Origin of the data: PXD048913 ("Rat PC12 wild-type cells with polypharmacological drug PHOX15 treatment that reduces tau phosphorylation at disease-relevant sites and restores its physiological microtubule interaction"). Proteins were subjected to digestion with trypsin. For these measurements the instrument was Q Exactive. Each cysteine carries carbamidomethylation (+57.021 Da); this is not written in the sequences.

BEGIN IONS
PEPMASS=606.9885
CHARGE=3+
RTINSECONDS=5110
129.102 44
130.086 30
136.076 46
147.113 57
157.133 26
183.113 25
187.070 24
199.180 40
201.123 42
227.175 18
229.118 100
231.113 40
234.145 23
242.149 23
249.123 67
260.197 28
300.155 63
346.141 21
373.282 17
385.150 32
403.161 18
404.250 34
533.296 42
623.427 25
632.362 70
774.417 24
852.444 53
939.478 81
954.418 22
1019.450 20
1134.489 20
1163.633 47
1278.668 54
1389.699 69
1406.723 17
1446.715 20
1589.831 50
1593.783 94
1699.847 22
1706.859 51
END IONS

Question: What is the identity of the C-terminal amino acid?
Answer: It is lysine (K).

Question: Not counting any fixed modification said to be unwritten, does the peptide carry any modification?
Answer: No.

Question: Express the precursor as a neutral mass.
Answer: 1817.944 Da [(m/z − 1.00728) × 3].

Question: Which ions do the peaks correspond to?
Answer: 147.113 y1 +K | 260.197 y2 +L | 373.282 y3 +L | 623.427 y5 +HL | 1163.633 y10 | 1278.668 y11 +D | 1406.723 y12 +Q | 229.118 b2 +LD | 300.155 b3 +A | 129.102 y1-18 | 130.086 y1-17 | 1389.699 y12-17 | 201.123 a2

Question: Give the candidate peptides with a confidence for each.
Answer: LDALQDTGMNHHLLLK
Posterior probability: 99%
Also possible: n/a

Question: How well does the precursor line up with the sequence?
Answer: Since the calculated m/z is 606.9892, the error works out to -1.2 ppm.